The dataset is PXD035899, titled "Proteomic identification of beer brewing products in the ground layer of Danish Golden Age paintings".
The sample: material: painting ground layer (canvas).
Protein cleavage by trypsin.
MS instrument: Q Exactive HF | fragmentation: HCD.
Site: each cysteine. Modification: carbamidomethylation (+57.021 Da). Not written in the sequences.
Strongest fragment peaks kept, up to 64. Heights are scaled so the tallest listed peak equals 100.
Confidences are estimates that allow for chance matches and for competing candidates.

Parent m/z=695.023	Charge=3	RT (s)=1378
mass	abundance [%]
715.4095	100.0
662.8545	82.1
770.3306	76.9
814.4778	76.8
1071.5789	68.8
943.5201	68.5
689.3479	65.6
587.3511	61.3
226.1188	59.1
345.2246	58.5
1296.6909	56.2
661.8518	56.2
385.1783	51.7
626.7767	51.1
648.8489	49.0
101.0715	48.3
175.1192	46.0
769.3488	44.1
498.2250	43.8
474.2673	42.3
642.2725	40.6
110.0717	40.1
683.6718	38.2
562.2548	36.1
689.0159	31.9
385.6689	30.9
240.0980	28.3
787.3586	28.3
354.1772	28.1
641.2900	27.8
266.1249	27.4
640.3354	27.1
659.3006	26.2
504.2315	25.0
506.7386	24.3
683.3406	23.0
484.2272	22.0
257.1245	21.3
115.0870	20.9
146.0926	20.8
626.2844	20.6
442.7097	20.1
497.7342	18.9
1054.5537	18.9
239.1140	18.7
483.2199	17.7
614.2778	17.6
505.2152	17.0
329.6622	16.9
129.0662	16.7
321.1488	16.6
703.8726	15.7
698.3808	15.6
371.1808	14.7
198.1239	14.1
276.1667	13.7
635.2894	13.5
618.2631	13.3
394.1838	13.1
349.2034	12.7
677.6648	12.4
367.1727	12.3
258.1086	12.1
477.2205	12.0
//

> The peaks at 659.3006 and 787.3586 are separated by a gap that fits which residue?
The spacing of 128.0580 matches glutamine (Q), whose residue mass is 128.0586.

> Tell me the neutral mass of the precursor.
2082.047 Da [(m/z − 1.00728) × 3].

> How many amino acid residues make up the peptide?
Residue count: 17.

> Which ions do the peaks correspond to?
y6 715.4095, b6-NH3 770.3306, y7 814.4778, y9 1071.5789, y8 943.5201, prec-NH3 3+ 689.3479, y5 587.3511, int. QP 226.1188, y3 345.2246, y11 1296.6909, b10-NH3 2+ 626.7767, y11 2+ 648.8489, a1 101.0715, y1 175.1192, b6-H2O 769.3488, b8-NH3 2+ 498.2250, y4 474.2673, b5-NH3 642.2725, imm H 110.0717, b9-NH3 2+ 562.2548, prec-H2O 3+ 689.0159, b6-NH3 2+ 385.6689, b2-NH3 240.0980, b6 787.3586, int. QPQ 354.1772, b5-H2O 641.2900, int. QH 266.1249, y11-NH3 2+ 640.3354, b5 659.3006, b4-H2O 504.2315, b8 2+ 506.7386, b2 257.1245, b10-H2O 2+ 626.2844, b7 2+ 442.7097, b8-H2O 2+ 497.7342, y9-NH3 1054.5537, b2-H2O 239.1140, int. PQQE 483.2199, b4-NH3 505.2152, b5-H2O 2+ 321.1488, y12-H2O 2+ 703.8726, y6-NH3 698.3808, int. QP-CO 198.1239, b10 2+ 635.2894, b6 2+ 394.1838, y6-H2O 2+ 349.2034, b3-H2O 367.1727, int. QE 258.1086

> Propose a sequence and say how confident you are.
* QQQHHQPQQEVQLEGLR | 99%

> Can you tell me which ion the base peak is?
mz=715.4095; ion=y6; description=the last 6 residues (QLEGLR), charge 1+

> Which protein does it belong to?
Bifunctional inhibitor/plant lipid transfer protein/seed storage helical domain-containing protein (LOC542894, A0A3B6T7X8, Triticum aestivum), residues 225 to 241 (other genes whose proteins hold it: 2).

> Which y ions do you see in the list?
y1, y3, y4, y5, y6, y7, y8, y9 and y11.

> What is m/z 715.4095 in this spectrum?
The signal at m/z 715.4095 corresponds to y6, namely the last 6 residues (QLEGLR), charge 1+.